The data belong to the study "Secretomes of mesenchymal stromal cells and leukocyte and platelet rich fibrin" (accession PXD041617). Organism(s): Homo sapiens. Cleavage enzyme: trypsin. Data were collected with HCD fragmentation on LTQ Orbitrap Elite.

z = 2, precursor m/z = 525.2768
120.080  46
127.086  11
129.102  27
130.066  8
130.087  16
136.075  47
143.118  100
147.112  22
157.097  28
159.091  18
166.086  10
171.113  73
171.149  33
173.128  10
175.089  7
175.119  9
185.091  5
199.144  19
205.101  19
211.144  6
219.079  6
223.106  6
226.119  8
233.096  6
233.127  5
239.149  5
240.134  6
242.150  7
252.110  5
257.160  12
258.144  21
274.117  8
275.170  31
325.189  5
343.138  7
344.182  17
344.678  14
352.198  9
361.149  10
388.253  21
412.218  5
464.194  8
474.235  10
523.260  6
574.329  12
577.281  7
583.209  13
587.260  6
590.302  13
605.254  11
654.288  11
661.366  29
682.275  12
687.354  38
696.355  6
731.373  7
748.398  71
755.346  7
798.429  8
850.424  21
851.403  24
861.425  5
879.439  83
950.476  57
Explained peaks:
  147.112 y1
  275.170 y2
  388.253 y3
  574.329 y4
  661.366 y5
  748.398 y6
  879.439 y7
  950.476 y8
  171.113 b2
  129.102 y1-H2O
  130.087 y1-NH3
  257.160 y2-H2O
  258.144 y2-NH3
  731.373 y6-NH3
  861.425 y7-H2O
  143.118 a2
  219.079 int MS
  242.150 int LQ
  274.117 int SW
  343.138 int SSW-H2O
  361.149 int SSW
  474.235 int SSWL
  159.091 imm W
Candidate peptides:
1) VAMSSWLQK	almost certain
PTMs: none
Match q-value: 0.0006
Taxon: Homo sapiens
Precursor neutral mass: 1048.539 Da